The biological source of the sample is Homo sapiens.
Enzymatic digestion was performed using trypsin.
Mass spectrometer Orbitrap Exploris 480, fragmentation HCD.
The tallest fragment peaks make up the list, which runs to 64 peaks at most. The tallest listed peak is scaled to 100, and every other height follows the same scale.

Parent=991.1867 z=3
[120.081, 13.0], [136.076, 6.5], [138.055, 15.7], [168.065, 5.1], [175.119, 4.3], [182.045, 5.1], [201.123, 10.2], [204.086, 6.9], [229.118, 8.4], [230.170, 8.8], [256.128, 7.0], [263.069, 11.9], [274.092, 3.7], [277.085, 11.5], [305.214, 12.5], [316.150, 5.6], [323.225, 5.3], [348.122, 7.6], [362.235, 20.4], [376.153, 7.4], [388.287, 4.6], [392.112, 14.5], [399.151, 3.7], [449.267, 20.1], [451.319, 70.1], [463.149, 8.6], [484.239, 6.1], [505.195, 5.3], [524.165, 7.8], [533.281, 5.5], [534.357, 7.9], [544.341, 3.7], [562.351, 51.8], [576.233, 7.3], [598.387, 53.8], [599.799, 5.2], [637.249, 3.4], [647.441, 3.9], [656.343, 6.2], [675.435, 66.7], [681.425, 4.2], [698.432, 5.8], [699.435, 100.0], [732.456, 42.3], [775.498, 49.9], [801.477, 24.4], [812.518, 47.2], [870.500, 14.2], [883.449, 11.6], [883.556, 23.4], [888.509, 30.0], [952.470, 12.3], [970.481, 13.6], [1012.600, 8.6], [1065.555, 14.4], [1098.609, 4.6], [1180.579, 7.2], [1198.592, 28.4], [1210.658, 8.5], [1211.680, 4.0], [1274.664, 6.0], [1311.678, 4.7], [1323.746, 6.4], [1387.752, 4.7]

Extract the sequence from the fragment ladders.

Given a precursor m/z of 991.1867 and a charge of 3+, the neutral mass equals 2970.538 Da.

y ladder (C-terminus first), start = water + proton (19.018):
y1 451.319: +432.301 = K(+304.21)
y2 598.387: +147.068 = F
y3 699.435: +101.048 = T
y4 812.518: +113.083 = L/I
y5 883.556: +71.038 = A
y6 1012.600: +129.044 = E
y8 1274.664: +262.064 = tentatively D + M(+15.99), or M + M, order unknown
y9 1387.752: +113.088 = L/I
Gap between the last y ion and the whole peptide (MH+): 1583.79 = residues not identified by this step

From the N-terminus, the b series, with one proton (1.007) as its origin:
b1 362.235: +361.228 = G with the terminal +304.21
b2 449.267: +87.032 = S
b3 562.351: +113.084 = L/I
b4 675.435: +113.084 = L/I
b5 732.456: +57.021 = G
b6 883.449: +150.993 = C(+47.98)
b7 970.481: +87.032 = S
b9 1198.592: +228.111 = tentatively D + L/I, or E + V, or M + P, order unknown
b10 1311.678: +113.086 = L/I

The complement of y 1387.752 lies 273.12 from b 1311.678: tentatively C(+57.02) + L/I, or S + W, order unknown

These singly charged ions give only part of the sequence: [TMTpro]-GSLLGC[Trioxidation]S{228.111}L{273.12}L{262.064}EALTFK[TMTpro]. Leu and Ile weigh the same, so both are written L.

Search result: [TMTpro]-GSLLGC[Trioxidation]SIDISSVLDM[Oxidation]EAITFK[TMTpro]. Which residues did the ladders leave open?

The gap of 228.111 is ID, calculated 228.111.
The gap of 273.12 is SSV, calculated 273.132.
The gap of 262.064 is DM[Oxidation], calculated 262.062.
Total: 2970.543 Da calculated, 2970.538 Da from the precursor.

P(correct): 0.90
Fragment assignments: immonium F = 120.081, SL internal = 201.123, ID internal = 229.118, DM[Oxidation] internal = 263.069, M[Oxidation]E internal = 277.085, tag ion = 305.214, SID internal = 316.150, M[Oxidation]EA internal = 348.122, b1+ = 362.235, LDM[Oxidation] internal = 376.153, DM[Oxidation]E internal = 392.112, b2+ = 449.267, y1+ = 451.319, DM[Oxidation]EA internal = 463.149, LDM[Oxidation]E internal = 505.195, a3+ = 534.357, b3-H2O+ = 544.341, b3+ = 562.351, y2+ = 598.387, a4+ = 647.441, b4+ = 675.435, y3-H2O+ = 681.425, y3+ = 699.435, b5+ = 732.456, y4+ = 812.518, b6+ = 883.449, y5+ = 883.556, b7-H2O+ = 952.470, b7+ = 970.481, y6+ = 1012.600, b8-H2O+ = 1065.555, b9-H2O+ = 1180.579, b9+ = 1198.592, y8-CH4SO+ = 1210.658, y8+ = 1274.664, b10+ = 1311.678, y9-CH4SO+ = 1323.746, y9+ = 1387.752